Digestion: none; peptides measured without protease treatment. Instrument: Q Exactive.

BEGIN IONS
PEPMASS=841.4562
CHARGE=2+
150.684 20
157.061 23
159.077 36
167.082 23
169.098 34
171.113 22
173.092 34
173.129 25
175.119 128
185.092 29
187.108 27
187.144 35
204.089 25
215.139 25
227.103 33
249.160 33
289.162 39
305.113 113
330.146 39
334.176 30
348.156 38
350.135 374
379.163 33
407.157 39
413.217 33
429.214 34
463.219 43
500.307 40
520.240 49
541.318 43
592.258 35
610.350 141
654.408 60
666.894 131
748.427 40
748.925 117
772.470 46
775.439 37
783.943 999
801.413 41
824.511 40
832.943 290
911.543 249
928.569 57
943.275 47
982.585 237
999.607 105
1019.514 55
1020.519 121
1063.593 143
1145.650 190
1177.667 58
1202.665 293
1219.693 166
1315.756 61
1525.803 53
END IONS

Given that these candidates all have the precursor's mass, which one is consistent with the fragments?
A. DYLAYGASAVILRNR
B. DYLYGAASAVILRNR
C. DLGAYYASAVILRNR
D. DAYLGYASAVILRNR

Answer: D (DAYLGYASAVILRNR). Matched ions (b and y): 9 for A, 6 for B, 7 for C and 13 for D.

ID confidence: very strong, 99%
What each peak is: a2 = 159.08, int. LG = 171.11, y1 = 175.12, y2 = 289.16, int. YLG = 334.18, b3 = 350.14, int. GYAS = 379.16, b4 = 463.22, y9 2+ = 500.31, b5 = 520.24, y4-NH3 = 541.32, y11 2+ = 610.35, y5-NH3 = 654.41, y12 2+ = 666.89, y13 2+ = 748.43, y14 2+ = 783.94, y7-NH3 = 824.51, parent-NH3 2+ = 832.94, y8-NH3 = 911.54, y8 = 928.57, y9-NH3 = 982.59, y9 = 999.61, y10-NH3 = 1145.65, y11-NH3 = 1202.67, y11 = 1219.69, y12-NH3 = 1315.76